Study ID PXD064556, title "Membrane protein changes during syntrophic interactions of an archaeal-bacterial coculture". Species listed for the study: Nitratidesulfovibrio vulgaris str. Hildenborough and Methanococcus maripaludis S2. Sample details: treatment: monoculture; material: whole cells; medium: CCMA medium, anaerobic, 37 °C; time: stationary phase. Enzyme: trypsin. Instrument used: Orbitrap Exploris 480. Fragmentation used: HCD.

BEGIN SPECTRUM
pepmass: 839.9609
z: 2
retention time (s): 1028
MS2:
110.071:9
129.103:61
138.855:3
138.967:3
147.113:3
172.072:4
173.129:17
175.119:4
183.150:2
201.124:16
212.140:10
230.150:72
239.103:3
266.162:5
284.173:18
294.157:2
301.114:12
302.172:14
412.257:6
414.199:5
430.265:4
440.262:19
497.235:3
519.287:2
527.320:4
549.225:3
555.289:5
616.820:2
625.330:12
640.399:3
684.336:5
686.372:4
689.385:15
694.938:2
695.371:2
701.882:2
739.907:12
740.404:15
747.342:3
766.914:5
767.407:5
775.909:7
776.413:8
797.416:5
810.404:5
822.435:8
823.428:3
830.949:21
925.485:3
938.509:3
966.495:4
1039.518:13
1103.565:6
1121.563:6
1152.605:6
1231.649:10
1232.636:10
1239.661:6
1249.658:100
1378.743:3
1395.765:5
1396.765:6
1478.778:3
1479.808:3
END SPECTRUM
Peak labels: immonium H = 110.071, y1-H2O = 129.103, y1 = 147.113, a2 = 173.129, b2 = 201.124, internal TK-H2O = 212.140, internal TK = 230.150, y2-H2O = 266.162, y2 = 284.173, internal GVH = 294.157, b3 = 302.172, b4-H2O = 412.257, b4 = 430.265, y4 = 440.262, b5 = 527.320, y5 = 555.289, y11-NH3++ = 616.820, y11++ = 625.330, b6 = 640.399, y6 = 684.336, y12++ = 689.385, internal PINQLE = 695.371, y13++ = 739.907, y13++ M+1 = 740.404, b14++ = 766.914, y7 = 797.416, precursor-H2O++ = 830.949, y8 = 925.485, y9 = 1039.518, y10 = 1152.605, y11-H2O = 1231.649, y11-NH3 = 1232.636, b11 = 1239.661, y11 = 1249.658, b13-NH3 = 1378.743, b13 = 1395.765, b13 M+1 = 1396.765, y13 = 1478.778
Suggested sequence: SITKPINQLEDGVHK
Estimated confidence: tentative
Could also be: SITKPLNQLEDGVHK (tentative)
The sequence fits with Ile and with Leu.
Neutral mass: 1677.907 Da